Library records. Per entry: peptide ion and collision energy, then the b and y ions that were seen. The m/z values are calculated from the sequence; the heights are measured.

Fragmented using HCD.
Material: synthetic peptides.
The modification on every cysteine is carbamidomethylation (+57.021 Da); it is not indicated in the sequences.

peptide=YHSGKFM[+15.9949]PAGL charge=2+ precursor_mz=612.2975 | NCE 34
1) [132.102] 3 [y1]
2) [189.123] 4 [y2]
3) [260.160] 3 [y3]
4) [301.130] 100 [b2]
5) [357.213] 36 [y4]
6) [388.162] 10 [b3]
7) [434.195] 1 [b7++]
8) [482.721] 2 [b8++]
9) [504.249] 11 [y5]
10) [518.239] 9 [b9++]
11) [530.766] 18 [y10++]
12) [546.750] 4 [b10++]
13) [573.278] 2 [b5]
14) [720.346] 2 [b6]
15) [836.433] 5 [y8]
16) [867.382] 8 [b7]
17) [923.466] 25 [y9]

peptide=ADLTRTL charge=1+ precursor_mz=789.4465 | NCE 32
1) [233.150] 2 [y2]
2) [300.155] 6 [b3]
3) [389.251] 3 [y3]
4) [401.203] 10 [b4]
5) [490.298] 11 [y4]
6) [557.304] 17 [b5]
7) [603.382] 100 [y5]
8) [658.352] 4 [b6]
9) [718.409] 1 [y6]

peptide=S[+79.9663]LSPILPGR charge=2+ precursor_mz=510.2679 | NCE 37
1) [175.119] 15 [y1]
2) [232.140] 3 [y2]
3) [281.090] 22 [b2]
4) [326.711] 18 [y6++]
5) [329.193] 77 [y3]
6) [368.122] 8 [b3]
7) [442.277] 59 [y4]
8) [555.361] 44 [y5]
9) [652.414] 100 [y6]
10) [739.446] 15 [y7]

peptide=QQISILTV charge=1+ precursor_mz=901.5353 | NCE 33
1) [219.134] 9 [y2]
2) [257.124] 100 [b2]
3) [332.218] 4 [y3]
4) [370.208] 52 [b3]
5) [457.241] 27 [b4]
6) [570.325] 13 [b5]
7) [683.409] 4 [b6]
8) [784.456] 1 [b7]

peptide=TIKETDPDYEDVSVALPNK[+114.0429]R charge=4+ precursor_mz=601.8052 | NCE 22
1) [175.119] 2 [y1]
2) [215.139] 16 [b2]
3) [314.680] 30 [y4++]
4) [344.679] 13 [b6++]
5) [371.222] 11 [y5++]
6) [393.206] 3 [b7++]
7) [406.741] 5 [y6++]
8) [450.719] 30 [b8++]
9) [456.275] 4 [y7++]
10) [499.791] 12 [y8++]
11) [502.263] 25 [y12+++]
12) [531.300] 3 [y3]
13) [532.251] 19 [b9++]
14) [549.325] 8 [y9++]
15) [572.957] 61 [y14+++]
16) [596.772] 19 [b10++]
17) [606.838] 44 [y10++]
18) [611.299] 4 [y15+++]
19) [628.353] 100 [y4]
20) [654.286] 7 [b11++]
21) [671.360] 57 [y11++]
22) [688.351] 56 [b6]
23) [703.820] 4 [b12++]
24) [730.694] 35 [y18+++]
25) [741.437] 16 [y5]
26) [747.336] 9 [b13++]
27) [752.891] 44 [y12++]
28) [796.870] 4 [b14++]
29) [810.405] 12 [y13++]
30) [812.474] 22 [y6]
31) [832.388] 17 [b15++]
32) [858.931] 19 [y14++]
33) [900.431] 34 [b8]
34) [998.574] 5 [y8]
35) [1063.494] 3 [b9]

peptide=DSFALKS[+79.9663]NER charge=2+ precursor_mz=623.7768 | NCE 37
1) [175.119] 100 [y1]
2) [203.066] 5 [b2]
3) [350.135] 13 [b3]
4) [357.153] 1 [y5++]
5) [413.695] 2 [y6++]
6) [418.204] 6 [y3]
7) [421.172] 9 [b4]
8) [449.213] 2 [y7++]
9) [585.203] 3 [y4]
10) [826.382] 2 [y6]

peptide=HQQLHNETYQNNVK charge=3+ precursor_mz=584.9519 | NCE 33
1) [147.113] 49 [y1]
2) [246.181] 20 [y2]
3) [266.125] 44 [b2]
4) [322.667] 84 [b5++]
5) [360.224] 13 [y3]
6) [379.688] 100 [b6++]
7) [383.198] 3 [y6++]
8) [394.183] 26 [b3]
9) [444.210] 75 [b7++]
10) [474.267] 26 [y4]
11) [494.733] 52 [b8++]
12) [507.267] 69 [b4]
13) [555.265] 2 [y9++]
14) [576.265] 28 [b9++]
15) [602.326] 25 [y5]
16) [623.794] 20 [y10++]
17) [640.294] 43 [b10++]
18) [644.326] 28 [b5]
19) [680.336] 5 [y11++]
20) [697.316] 39 [b11++]
21) [744.365] 7 [y12++]
22) [754.337] 23 [b12++]
23) [758.369] 5 [b6]
24) [765.389] 39 [y6]
25) [803.871] 3 [b13++]
26) [808.395] 11 [y13++]
27) [866.437] 41 [y7]
28) [887.412] 5 [b7]
29) [988.460] 5 [b8]
30) [995.479] 18 [y8]
31) [1109.522] 25 [y9]
32) [1151.523] 5 [b9]
33) [1246.581] 3 [y10]

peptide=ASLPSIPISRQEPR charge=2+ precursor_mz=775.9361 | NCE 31
1) [159.076] 2 [b2]
2) [175.119] 8 [y1]
3) [272.172] 100 [y2]
4) [369.213] 3 [b4]
5) [401.214] 1 [y3]
6) [456.245] 2 [b5]
7) [491.775] 6 [y8++]
8) [529.273] 3 [y4]
9) [548.317] 3 [y9++]
10) [569.329] 2 [b6]
11) [640.359] 31 [y11++]
12) [696.902] 6 [y12++]
13) [740.418] 3 [y13++]
14) [982.543] 15 [y8]
15) [1150.658] 3 [b11]
16) [1182.659] 1 [y10]
17) [1279.712] 73 [y11]
18) [1376.753] 2 [b13]

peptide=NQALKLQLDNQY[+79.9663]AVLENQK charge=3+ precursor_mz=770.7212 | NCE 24
1) [147.113] 7 [y1]
2) [243.109] 42 [b2]
3) [314.146] 20 [b3]
4) [389.214] 13 [y3]
5) [427.230] 12 [b4]
6) [512.793] 2 [b9++]
7) [518.257] 28 [y4]
8) [586.771] 13 [y9++]
9) [631.341] 47 [y5]
10) [633.844] 13 [b11++]
11) [643.792] 22 [y10++]
12) [668.409] 6 [b6]
13) [701.306] 2 [y11++]
14) [730.409] 29 [y6]
15) [755.359] 23 [b12++]
16) [757.848] 10 [y12++]
17) [790.877] 23 [b13++]
18) [796.468] 10 [b7]
19) [801.446] 42 [y7]
20) [840.411] 7 [b14++]
21) [878.419] 7 [y14++]
22) [909.552] 10 [b8]
23) [942.467] 23 [y15++]
24) [999.009] 37 [y16++]
25) [1024.579] 18 [b9]
26) [1034.527] 100 [y17++]
27) [1044.476] 39 [y8]
28) [1138.621] 4 [b10]
29) [1401.605] 3 [y11]

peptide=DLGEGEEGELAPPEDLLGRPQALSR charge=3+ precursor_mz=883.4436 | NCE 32
1) [175.119] 5 [y1]
2) [229.118] 10 [b2]
3) [286.140] 8 [b3]
4) [415.182] 3 [b4]
5) [442.757] 1 [y8++]
6) [555.841] 17 [y10++]
7) [601.246] 3 [b6]
8) [613.354] 3 [y11++]
9) [671.383] 6 [y6]
10) [726.402] 6 [y13++]
11) [730.289] 2 [b7]
12) [774.928] 100 [y14++]
13) [810.447] 42 [y15++]
14) [866.989] 31 [y16++]
15) [916.353] 2 [b9]
16) [931.510] 8 [y17++]
17) [960.021] 40 [y18++]
18) [1024.542] 23 [y19++]
19) [1089.063] 4 [y20++]
20) [1110.674] 2 [y10]
21) [1117.574] 20 [y21++]
22) [1182.095] 1 [y22++]
23) [1210.606] 6 [y23++]

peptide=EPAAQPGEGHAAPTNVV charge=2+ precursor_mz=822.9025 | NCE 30
1) [217.155] 6 [y2]
2) [227.103] 3 [b2]
3) [298.140] 6 [b3]
4) [331.198] 2 [y3]
5) [369.177] 11 [b4]
6) [497.235] 23 [b5]
7) [529.298] 29 [y5]
8) [558.757] 3 [b12++]
9) [600.335] 7 [y6]
10) [638.818] 1 [y13++]
11) [651.310] 2 [b7]
12) [714.829] 6 [b15++]
13) [758.381] 2 [y16++]
14) [764.363] 5 [b16++]
15) [808.431] 2 [y8]
16) [865.453] 7 [y9]
17) [974.433] 3 [b10]
18) [994.495] 2 [y10]
19) [1045.470] 6 [b11]
20) [1051.517] 4 [y11]
21) [1116.507] 20 [b12]
22) [1148.569] 100 [y12]
23) [1276.628] 2 [y13]
24) [1347.665] 3 [y14]
25) [1418.702] 4 [y15]

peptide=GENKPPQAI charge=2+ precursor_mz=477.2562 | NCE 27
1) [132.102] 43 [y1]
2) [187.071] 65 [b2]
3) [203.139] 55 [y2]
4) [301.114] 10 [b3]
5) [312.161] 8 [b6++]
6) [331.198] 2 [y3]
7) [376.190] 11 [b7++]
8) [384.224] 2 [y7++]
9) [411.709] 13 [b8++]
10) [428.250] 6 [y4]
11) [429.209] 6 [b4]
12) [525.303] 100 [y5]
13) [623.315] 6 [b6]
14) [653.398] 26 [y6]
15) [751.373] 51 [b7]
16) [767.441] 81 [y7]
17) [822.410] 38 [b8]

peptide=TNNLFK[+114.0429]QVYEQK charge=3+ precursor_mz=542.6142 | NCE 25
1) [147.113] 11 [y1]
2) [216.098] 40 [b2]
3) [275.171] 12 [y2]
4) [284.142] 5 [y4++]
5) [330.141] 20 [b3]
6) [333.676] 6 [y5++]
7) [397.706] 3 [y6++]
8) [404.214] 13 [y3]
9) [416.719] 7 [b6++]
10) [443.225] 27 [b4]
11) [480.749] 6 [b7++]
12) [518.775] 31 [y7++]
13) [530.283] 5 [b8++]
14) [567.277] 100 [y4]
15) [590.293] 14 [b5]
16) [592.309] 48 [y8++]
17) [648.851] 25 [y9++]
18) [666.346] 55 [y5]
19) [705.872] 50 [y10++]
20) [762.894] 18 [y11++]
21) [794.404] 43 [y6]
22) [832.431] 8 [b6]
23) [960.490] 6 [b7]
24) [1036.542] 8 [y7]
25) [1183.611] 5 [y8]